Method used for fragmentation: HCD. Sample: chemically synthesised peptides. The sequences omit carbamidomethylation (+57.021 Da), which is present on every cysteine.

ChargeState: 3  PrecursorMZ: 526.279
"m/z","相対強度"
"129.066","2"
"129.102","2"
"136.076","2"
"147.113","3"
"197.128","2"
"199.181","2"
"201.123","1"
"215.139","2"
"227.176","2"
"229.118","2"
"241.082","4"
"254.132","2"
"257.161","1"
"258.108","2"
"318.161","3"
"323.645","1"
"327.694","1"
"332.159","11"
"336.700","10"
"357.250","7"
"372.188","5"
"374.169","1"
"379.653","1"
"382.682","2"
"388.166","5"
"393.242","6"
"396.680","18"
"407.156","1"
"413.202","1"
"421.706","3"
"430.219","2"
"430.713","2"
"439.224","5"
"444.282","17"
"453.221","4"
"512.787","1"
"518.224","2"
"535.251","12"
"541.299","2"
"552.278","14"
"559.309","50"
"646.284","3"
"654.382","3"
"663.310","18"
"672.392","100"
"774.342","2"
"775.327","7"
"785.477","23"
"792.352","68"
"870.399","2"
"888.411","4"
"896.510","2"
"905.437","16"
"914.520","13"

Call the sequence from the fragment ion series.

The precursor has m/z 526.279 and charge 3+, which gives a neutral mass of 1575.815 Da.

y series read C-terminus first; origin at water plus a proton (19.018):
y1 147.113: +128.095 = K
y3 357.250: +210.137 = a gap, perhaps L/I + P
y4 444.282: +87.032 = S
y5 559.309: +115.027 = D
y6 672.392: +113.083 = L/I
y7 785.477: +113.085 = L/I
y8 914.520: +129.043 = E
Gap from the last y ion to MH+: 662.30 = a gap that this step does not resolve

With a proton (1.007) as the starting point, the b ladder from the N-terminus reads:
b2 257.161: +256.154 = a gap, perhaps K + Q
b3 372.188: +115.027 = D
b4 535.251: +163.063 = Y
b5 663.310: +128.059 = Q
b6 792.352: +129.042 = E
b7 905.437: +113.085 = L/I

Result: <256.154>DYQELLDS<210.137>K, incomplete where a mass is shown. Any L could be I.

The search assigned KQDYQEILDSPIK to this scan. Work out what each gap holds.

KQ weighs 256.154, for the gap of 256.154.
PI weighs 210.137, for the gap of 210.137.
Its calculated mass is 1575.814 Da, and the precursor gives 1575.815.

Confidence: 99%
Fragment ions: 129.102 = y1-H2O; 136.076 = imm(Y); 147.113 = y1; 199.181 = int IL-CO; 201.123 = int LD-CO; 227.176 = int IL; 229.118 = int LD; 257.161 = b2; 258.108 = int QE; 323.645 = b5-NH3++; 327.694 = y6-H2O++; 332.159 = b5++; 336.700 = y6++; 357.250 = y3; 372.188 = b3; 388.166 = b6-NH3++; 393.242 = y7++; 396.680 = b6++; 407.156 = int QDY; 413.202 = int LDSP; 444.282 = y4; 453.221 = b7++; 512.787 = y9-H2O++; 518.224 = b4-NH3; 535.251 = b4; 541.299 = y5-H2O; 559.309 = y5; 646.284 = b5-NH3; 654.382 = y6-H2O; 663.310 = b5; 672.392 = y6; 774.342 = b6-H2O; 775.327 = b6-NH3; 785.477 = y7; 792.352 = b6; 888.411 = b7-NH3; 896.510 = y8-H2O; 905.437 = b7; 914.520 = y8